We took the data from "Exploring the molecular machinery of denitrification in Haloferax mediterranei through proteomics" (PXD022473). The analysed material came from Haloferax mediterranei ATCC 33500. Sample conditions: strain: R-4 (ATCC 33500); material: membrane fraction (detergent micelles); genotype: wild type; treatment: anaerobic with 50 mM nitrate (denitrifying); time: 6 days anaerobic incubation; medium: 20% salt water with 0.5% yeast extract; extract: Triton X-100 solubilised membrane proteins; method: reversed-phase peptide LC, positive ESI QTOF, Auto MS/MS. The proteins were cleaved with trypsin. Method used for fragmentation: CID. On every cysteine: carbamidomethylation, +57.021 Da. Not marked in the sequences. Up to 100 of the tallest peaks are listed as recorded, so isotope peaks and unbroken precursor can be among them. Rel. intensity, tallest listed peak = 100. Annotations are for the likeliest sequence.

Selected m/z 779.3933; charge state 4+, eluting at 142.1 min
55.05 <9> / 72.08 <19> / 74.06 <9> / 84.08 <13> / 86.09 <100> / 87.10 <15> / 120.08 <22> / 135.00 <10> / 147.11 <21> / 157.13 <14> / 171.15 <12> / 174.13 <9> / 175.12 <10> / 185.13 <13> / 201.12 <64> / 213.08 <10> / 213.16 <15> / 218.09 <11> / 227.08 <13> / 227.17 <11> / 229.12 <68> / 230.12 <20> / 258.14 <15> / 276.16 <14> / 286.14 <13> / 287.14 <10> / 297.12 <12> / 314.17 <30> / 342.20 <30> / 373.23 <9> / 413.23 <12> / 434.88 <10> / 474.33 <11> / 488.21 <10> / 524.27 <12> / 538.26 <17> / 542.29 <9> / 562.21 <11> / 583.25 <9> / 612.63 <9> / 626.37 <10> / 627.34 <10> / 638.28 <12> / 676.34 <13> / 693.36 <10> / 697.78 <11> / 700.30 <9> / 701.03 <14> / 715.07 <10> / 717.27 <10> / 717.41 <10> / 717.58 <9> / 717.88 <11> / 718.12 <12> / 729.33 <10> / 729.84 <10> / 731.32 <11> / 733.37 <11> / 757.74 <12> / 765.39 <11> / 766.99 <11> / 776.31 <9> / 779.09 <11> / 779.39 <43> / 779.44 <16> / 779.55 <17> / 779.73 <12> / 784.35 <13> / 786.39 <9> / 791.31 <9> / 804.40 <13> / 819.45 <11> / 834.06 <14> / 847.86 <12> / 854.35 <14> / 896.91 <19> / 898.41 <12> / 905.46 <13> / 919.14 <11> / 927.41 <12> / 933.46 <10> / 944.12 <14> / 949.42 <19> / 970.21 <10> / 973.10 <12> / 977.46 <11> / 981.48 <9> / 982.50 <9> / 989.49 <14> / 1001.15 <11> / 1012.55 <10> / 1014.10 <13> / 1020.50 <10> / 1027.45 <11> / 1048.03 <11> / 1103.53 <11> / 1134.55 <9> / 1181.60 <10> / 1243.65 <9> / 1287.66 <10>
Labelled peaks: 147.11 is y1; 74.06 is y1++; 276.16 is y2; 804.40 is y7; 905.46 is y8; 1020.50 is y9; 896.91 is y16++; 229.12 is b2; 342.20 is b3; 413.23 is b4; 542.29 is b5; 786.39 is y7-H2O; 524.27 is b5-H2O; 982.50 is b19-H2O++; 201.12 is a2; 286.14 is int(VDA); 314.17 is int(LAE); 72.08 is immonium V; 86.09 is immonium L/I; 87.10 is immonium L/I isotope; 230.12 is b2 isotope
Call: DLLAELVVDAVLAVKDDDSIDTDNVSIEK [probable, 90%]
Chemical formula: C134H224N32O52; Calculated monoisotopic mass: 3113.5867 Da; Precursor error: -13.7 ppm; Cleavages seen: 10 of 28; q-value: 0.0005; Observed mass: 3113.544 Da; Order not fixed by the main ion series: D1-L2, L6-A13, V14-I20, D23-I27